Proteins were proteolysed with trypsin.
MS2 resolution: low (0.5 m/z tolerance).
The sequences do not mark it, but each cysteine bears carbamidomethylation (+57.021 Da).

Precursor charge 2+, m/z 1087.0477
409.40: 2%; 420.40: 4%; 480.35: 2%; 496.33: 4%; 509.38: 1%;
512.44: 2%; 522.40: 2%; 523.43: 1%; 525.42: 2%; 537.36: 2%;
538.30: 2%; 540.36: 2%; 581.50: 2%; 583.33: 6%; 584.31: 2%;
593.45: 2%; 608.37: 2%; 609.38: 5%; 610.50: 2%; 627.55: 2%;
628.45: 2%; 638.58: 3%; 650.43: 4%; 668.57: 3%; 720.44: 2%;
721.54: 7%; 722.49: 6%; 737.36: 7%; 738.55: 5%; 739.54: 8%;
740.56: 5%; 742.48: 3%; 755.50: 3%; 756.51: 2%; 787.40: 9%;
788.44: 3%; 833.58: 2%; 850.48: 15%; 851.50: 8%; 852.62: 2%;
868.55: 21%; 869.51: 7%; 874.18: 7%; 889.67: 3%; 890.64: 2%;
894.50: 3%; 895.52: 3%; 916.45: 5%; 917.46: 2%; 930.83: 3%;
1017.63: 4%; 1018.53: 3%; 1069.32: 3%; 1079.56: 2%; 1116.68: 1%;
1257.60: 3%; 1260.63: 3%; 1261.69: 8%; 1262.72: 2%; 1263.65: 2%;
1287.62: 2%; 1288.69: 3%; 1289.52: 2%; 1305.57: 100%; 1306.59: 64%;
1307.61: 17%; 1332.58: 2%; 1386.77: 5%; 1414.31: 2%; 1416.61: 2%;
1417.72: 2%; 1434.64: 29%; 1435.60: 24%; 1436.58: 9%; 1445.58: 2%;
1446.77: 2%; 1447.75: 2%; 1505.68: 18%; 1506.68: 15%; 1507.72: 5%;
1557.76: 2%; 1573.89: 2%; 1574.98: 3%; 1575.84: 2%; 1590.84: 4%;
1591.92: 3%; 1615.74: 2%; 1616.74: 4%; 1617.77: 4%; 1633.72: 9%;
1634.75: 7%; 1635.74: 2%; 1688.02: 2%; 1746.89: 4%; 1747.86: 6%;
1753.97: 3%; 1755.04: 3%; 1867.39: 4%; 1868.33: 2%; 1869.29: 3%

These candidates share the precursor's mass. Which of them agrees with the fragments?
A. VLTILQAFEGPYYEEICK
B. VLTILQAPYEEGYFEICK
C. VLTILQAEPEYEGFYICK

C

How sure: 99%
Fragment matches: b4-H2O (409.40); a5 (512.44); b5-H2O (522.40); y4 (583.33); y4 M+1 (584.31); b6-H2O (650.43); b6 (668.57); b7-H2O (721.54); b7 (739.54); y6 (787.40); y6 M+1 (788.44); b8-H2O (850.48); b8 (868.55); b8 M+1 (869.51); y7 (916.45); y7 M+1 (917.46); b11 (1257.60); y10 (1305.57); y10 M+1 (1306.59); b12 (1386.77); y11-H2O (1416.61); y11-H2O M+1 (1417.72); y11 (1434.64); y11 M+1 (1435.60); y12 (1505.68); y12 M+1 (1506.68); b14-NH3 (1573.89); b14-NH3 M+1 (1574.98); b14 (1590.84); b14 M+1 (1591.92); y13-NH3 (1616.74); y13-NH3 M+1 (1617.77); y13 (1633.72); y13 M+1 (1634.75); y14 (1746.89); b15 (1753.97); b15 M+1 (1755.04)